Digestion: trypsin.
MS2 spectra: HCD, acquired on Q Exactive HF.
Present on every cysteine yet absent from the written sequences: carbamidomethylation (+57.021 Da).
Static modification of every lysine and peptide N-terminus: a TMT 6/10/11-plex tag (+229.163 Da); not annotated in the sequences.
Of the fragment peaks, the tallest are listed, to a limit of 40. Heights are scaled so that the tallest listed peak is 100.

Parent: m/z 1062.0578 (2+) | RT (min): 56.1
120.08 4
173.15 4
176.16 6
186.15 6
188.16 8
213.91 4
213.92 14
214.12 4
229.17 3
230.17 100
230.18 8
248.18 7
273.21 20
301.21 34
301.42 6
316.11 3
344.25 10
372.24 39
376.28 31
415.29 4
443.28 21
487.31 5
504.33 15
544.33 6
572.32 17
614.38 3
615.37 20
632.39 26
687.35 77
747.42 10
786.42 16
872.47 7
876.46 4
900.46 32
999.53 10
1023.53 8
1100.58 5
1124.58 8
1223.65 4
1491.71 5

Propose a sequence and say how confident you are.
AAAEDVNVTFEDQQK (prob. 0.99)

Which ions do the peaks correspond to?
y1 376.28
y2 504.33
y3 632.39
y4 747.42
y5 876.46
y6 1023.53
y7 1124.58
y8 1223.65
b1 301.21
b2 372.24
b3 443.28
b4 572.32
b5 687.35
b6 786.42
b7 900.46
b8 999.53
b9 1100.58
b12 1491.71
y2-NH3 487.31
y3-H2O 614.38
y3-NH3 615.37
a1 273.21
a2 344.25
a3 415.29
a4 544.33
a7 872.47
int. VN 214.12
int. AED 316.11
Imm-F 120.08
cleaved tag 230.17

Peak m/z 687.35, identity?
What appears at m/z 687.35 is b5, namely the first 5 residues (AAAED), charge 1+.

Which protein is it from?
Prefoldin subunit 4 (Pfdn4, Q3UWL8), residues 8 to 22.